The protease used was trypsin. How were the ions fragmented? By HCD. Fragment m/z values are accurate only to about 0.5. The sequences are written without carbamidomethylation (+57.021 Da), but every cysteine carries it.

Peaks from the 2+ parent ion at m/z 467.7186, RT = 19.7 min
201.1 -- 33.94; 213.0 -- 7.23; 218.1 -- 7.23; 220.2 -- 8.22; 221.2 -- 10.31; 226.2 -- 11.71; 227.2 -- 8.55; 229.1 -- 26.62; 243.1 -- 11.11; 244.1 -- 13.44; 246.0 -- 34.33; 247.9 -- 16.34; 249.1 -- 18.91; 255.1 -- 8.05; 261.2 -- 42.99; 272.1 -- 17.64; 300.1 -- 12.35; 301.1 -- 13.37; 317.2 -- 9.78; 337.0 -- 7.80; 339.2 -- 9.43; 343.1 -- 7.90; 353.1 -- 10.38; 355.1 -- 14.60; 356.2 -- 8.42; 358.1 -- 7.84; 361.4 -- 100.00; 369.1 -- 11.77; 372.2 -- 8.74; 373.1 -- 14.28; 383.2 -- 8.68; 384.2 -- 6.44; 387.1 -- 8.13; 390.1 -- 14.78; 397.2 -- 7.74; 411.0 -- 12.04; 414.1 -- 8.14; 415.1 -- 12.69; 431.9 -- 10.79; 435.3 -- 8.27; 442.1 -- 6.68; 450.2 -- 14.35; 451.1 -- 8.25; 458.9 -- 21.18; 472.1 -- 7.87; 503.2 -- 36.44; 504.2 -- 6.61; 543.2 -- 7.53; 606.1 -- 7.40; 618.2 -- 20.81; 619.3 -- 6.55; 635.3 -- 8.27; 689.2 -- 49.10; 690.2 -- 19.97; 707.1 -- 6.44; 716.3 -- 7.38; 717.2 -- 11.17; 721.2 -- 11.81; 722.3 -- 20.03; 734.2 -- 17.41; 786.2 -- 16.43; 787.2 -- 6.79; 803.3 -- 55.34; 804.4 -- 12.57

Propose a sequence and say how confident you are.
MNADLENK
ID confidence: near certain

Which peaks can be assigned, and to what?
218.1  a2
229.1  b2-NH3
243.1  y2-H2O
244.1  y2-NH3
246.0  b2
261.2  y2
300.1  b3-NH3
373.1  y3-NH3
390.1  y3
414.1  b4-H2O
415.1  b4-NH3
458.9  precursor-H2O++
503.2  y4
504.2  y4 M+1
618.2  y5
619.3  y5 M+1
689.2  y6
690.2  y6 M+1
803.3  y7
804.4  y7 M+1

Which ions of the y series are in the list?
y2, y3, y4, y5, y6 and y7.